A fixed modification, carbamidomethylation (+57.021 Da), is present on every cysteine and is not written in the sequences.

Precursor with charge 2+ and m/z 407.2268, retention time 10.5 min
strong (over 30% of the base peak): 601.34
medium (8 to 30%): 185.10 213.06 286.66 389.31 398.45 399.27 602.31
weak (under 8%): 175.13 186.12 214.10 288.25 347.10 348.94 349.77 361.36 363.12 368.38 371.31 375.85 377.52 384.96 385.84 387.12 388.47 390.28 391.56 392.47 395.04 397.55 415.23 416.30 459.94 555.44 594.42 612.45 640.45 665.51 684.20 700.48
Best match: IVGEGNPK [0.85]; other [0.15]
PTMs: none; Share of listed intensity explained: 58%; Cleavages seen: 3 of 7; Precursor neutral mass: 812.439 Da; Residues whose order the peaks leave open: G3-E4, G5-K8
Ions assigned: 601.34 (y6); 185.10 (a2); 602.31 (y6 isotope); 213.06 (b2); 398.45 (parent-H2O++); 700.48 (y7); 415.23 (y4)

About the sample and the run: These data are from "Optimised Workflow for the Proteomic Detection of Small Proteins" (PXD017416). The sample is from Bacillus subtilis subsp. subtilis str. 168. Experimental condition: strain: 168 trp+; material: cells (intracellular proteins); extract: Lys-C digest; method: LTQ Orbitrap Elite, CID. The fragments were produced by CID. Fragment masses are of low resolution, good to about 0.5 m/z.